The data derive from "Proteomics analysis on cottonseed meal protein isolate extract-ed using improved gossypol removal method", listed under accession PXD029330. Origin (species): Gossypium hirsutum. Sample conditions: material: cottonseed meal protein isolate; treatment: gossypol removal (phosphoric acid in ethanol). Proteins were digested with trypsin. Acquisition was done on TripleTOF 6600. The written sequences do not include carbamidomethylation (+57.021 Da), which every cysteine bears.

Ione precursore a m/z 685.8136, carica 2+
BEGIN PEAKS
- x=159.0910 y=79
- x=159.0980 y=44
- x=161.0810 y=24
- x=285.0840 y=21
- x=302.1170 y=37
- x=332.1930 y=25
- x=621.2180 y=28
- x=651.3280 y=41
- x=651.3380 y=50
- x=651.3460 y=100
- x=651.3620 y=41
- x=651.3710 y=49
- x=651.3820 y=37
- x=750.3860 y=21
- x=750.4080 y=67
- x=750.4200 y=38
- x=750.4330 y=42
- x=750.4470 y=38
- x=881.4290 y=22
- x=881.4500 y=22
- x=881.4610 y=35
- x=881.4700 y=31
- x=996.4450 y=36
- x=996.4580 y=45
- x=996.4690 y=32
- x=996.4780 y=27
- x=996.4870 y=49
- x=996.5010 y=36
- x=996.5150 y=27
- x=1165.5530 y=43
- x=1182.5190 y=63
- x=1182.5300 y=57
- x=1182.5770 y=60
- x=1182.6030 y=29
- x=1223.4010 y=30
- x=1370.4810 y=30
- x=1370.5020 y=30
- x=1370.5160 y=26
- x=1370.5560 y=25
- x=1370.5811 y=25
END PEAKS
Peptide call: GMWDMVGYVGQK
Posterior probability: 99%
Molecular formula: C61H91N15O17S2 | Precursor error: -2.4 ppm | Matched intensity: 27% | Backbone bonds with an ion: 6 of 11 | Taxon: Gossypium hirsutum | Observed mass: 1369.613 Da
What each peak is: 651.3460 = y6; 159.0910 = imm W; 1182.5770 = y10; 1165.5530 = y10-NH3; 750.4200 = y7; 621.2180 = b5; 996.4780 = y9; 332.1930 = y3; 881.4500 = y8